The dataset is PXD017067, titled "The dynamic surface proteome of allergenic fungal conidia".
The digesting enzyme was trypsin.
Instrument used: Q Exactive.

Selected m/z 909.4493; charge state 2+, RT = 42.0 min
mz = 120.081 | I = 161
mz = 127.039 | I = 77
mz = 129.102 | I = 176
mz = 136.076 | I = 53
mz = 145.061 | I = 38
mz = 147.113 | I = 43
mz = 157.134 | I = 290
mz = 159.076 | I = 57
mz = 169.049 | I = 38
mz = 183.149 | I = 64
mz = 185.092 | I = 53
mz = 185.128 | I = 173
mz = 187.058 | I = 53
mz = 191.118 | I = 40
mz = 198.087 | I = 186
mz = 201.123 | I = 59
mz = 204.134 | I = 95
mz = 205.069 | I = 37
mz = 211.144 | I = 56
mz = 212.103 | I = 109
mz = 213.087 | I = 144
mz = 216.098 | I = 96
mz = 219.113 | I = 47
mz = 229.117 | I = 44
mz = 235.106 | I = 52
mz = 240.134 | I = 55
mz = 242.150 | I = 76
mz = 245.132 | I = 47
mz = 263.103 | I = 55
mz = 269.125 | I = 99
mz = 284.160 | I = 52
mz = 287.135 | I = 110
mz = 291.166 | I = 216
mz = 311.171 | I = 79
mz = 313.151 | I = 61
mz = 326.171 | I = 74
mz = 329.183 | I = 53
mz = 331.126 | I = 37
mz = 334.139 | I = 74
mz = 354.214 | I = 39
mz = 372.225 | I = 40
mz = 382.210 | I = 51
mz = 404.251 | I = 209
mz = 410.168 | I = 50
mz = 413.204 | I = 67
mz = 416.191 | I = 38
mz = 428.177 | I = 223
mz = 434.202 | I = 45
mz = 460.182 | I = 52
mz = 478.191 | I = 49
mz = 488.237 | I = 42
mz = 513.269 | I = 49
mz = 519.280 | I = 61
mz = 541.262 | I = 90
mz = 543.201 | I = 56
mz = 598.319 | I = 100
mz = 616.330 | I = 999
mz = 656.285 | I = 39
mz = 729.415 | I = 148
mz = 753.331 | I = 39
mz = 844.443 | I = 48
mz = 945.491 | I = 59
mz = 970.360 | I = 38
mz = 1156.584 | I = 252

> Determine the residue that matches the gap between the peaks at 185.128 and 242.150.
With a residue mass of 57.021, glycine (G) matches the gap of 57.022.

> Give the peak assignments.
y1 147.113, y2 204.134, y3 291.166, y4 404.251, y5 519.280, y6 616.330, y7 729.415, y8 844.443, y9 945.491, y11 1156.584, b2 185.128, b3 242.150, b4 329.183, y1-H2O 129.102, y6-H2O 598.319, b4-H2O 311.171, b5-H2O 382.210, a2 157.134, internal-GS 145.061, internal-SA 159.076, internal-IP-CO 183.149, internal-DP-CO 185.092, internal-AF-CO 191.118, internal-NT-H2O 198.087, internal-LS 201.123, internal-IP 211.144, internal-PN 212.103, internal-DP 213.087, internal-NT 216.098, internal-AF 219.113, internal-DI 229.117, internal-FD-CO 235.106, internal-FD 263.103, internal-PNT 313.151, internal-DIP 326.171, internal-NTD 331.126, internal-AFD 334.139, internal-PDLS 413.204, internal-DPNT 428.177, internal-PNTDI 541.262, Imm-F 120.081

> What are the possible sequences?
AIGSAFDPNTDIPDLSGK (confidence 0.99)

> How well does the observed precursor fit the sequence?
A theoretical m/z of 909.4494 puts the error at -0.1 ppm.